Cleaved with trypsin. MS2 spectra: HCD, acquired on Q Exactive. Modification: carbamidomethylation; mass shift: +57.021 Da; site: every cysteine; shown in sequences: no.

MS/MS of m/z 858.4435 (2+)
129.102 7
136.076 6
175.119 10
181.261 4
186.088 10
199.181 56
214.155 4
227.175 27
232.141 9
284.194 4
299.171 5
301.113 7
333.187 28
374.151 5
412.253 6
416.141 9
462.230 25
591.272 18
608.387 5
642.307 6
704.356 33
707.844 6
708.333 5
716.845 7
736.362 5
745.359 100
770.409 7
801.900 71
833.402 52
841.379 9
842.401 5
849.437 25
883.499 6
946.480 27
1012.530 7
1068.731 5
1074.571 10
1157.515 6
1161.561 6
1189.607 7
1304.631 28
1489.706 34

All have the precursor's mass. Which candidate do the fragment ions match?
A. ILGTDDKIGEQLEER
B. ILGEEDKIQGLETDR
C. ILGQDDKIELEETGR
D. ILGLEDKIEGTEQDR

The answer is C, ILGQDDKIELEETGR.

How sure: 0.99
Assigned peaks:
| m/z | ion |
|---|---|
| 175.119 | y1+ |
| 232.141 | y2+ |
| 333.187 | y3+ |
| 462.230 | y4+ |
| 591.272 | y5+ |
| 704.356 | y6+ |
| 833.402 | y7+ |
| 946.480 | y8+ |
| 1074.571 | y9+ |
| 1189.607 | y10+ |
| 1304.631 | y11+ |
| 716.845 | y12++ |
| 1489.706 | y13+ |
| 745.359 | y13++ |
| 801.900 | y14++ |
| 227.175 | b2+ |
| 284.194 | b3+ |
| 412.253 | b4+ |
| 642.307 | b6+ |
| 770.409 | b7+ |
| 883.499 | b8+ |
| 1012.530 | b9+ |
| 707.844 | y12-H2O++ |
| 708.333 | y12-NH3++ |
| 736.362 | y13-H2O++ |
| 199.181 | a2+ |
| 849.437 | precursor-H2O++ |
| 186.088 | int(GQ) |
| 299.171 | int(LGQ) |
| 301.113 | int(GQD) |
| 416.141 | int(GQDD) |